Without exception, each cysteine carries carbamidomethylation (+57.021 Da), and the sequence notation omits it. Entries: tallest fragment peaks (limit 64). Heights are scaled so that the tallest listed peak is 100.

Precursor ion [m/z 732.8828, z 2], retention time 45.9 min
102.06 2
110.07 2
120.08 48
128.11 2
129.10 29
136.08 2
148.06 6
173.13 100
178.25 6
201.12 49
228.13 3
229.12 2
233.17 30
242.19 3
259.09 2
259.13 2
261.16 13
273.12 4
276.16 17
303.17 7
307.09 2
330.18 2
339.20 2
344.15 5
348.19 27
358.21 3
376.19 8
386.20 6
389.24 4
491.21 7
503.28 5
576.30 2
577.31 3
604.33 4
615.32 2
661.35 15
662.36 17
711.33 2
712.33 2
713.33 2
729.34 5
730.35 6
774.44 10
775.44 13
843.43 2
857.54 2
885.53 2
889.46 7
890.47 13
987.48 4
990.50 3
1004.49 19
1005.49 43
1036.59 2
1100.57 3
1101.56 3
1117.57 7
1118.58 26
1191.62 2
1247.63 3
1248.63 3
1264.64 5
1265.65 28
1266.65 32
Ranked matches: {"SIFLDDLGTNLKE": 0.99}
Chemical formula: C65H105N15O23; Error: +0.2 ppm; Matched intensity: 60%; Bond coverage: 11 of 12; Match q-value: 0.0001; Residues whose order the peaks leave open: S1-I2
Matched peaks:
148.06,y1
276.16,y2
389.24,y3
503.28,y4
604.33,y5
661.35,y6
774.44,y7
889.46,y8
1004.49,y9
1117.57,y10
1264.64,y11
201.12,b2
348.19,b3
576.30,b5
259.13,y2-NH3
330.18,b3-H2O
843.43,b8-H2O
173.13,a2
228.13,internal-NL
229.12,internal-LD
233.17,internal-IF-CO
242.19,internal-LK
261.16,internal-IF
273.12,internal-GTN
344.15,internal-LDD
376.19,internal-FLD
386.20,internal-LGTN
491.21,internal-FLDD
102.06,imm E
120.08,imm F

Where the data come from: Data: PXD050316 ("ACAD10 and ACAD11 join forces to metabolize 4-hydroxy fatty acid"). The origin of the sample is Homo sapiens. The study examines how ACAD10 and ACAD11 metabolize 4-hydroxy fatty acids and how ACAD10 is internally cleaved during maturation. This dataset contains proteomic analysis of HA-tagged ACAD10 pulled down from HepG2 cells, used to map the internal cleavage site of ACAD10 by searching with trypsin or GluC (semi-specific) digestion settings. The sample: material: cell lysate affinity pull-down; extract: anti-HA pull-down. Proteolytic enzyme: Glu-C. Fragmentation: HCD; instrument: Orbitrap Fusion Lumos.